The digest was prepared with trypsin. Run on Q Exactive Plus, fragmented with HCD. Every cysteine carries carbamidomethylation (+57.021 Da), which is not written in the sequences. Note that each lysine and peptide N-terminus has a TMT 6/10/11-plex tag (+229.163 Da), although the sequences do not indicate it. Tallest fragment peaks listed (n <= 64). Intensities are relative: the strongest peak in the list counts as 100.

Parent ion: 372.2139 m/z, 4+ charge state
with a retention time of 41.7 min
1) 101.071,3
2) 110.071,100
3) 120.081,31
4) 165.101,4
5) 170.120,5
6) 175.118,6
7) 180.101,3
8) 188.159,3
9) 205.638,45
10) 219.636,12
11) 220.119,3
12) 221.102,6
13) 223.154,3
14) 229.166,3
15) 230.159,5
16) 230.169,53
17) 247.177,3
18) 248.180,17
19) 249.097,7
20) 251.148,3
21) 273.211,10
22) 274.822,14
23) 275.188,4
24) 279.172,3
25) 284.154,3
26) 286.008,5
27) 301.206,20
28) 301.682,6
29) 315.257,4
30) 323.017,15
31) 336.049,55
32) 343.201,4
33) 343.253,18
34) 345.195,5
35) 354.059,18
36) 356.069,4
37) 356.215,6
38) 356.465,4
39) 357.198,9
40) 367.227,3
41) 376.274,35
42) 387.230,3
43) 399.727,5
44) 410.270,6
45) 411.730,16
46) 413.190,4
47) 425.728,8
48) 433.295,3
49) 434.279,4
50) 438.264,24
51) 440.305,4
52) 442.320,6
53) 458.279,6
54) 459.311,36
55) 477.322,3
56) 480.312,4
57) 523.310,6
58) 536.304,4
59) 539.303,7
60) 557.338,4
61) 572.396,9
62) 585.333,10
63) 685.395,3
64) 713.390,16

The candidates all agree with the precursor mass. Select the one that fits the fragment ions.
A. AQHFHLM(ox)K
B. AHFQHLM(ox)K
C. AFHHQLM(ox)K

Which one? B, AHFQHLM(ox)K. Per candidate, the matched b and y ions number 8 for A, 11 for B and 6 for C.

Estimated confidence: very high, 99%
Assigned peaks:
376.274,y1
523.310,y2
387.230,y4++
301.206,b1
438.264,b2
219.636,b2++
585.333,b3
713.390,b4
357.198,b4++
425.728,b5++
284.154,b5+++
459.311,y2-CH4SO
572.396,y3-CH4SO
273.211,a1
410.270,a2
557.338,a3
685.395,a4
356.215,prec-CH4SO++++
413.190,int(HFQ)
101.071,imm. Q
110.071,imm. H
120.081,imm. F
230.169,tag ion
356.465,prec-CH4SO++++ 13C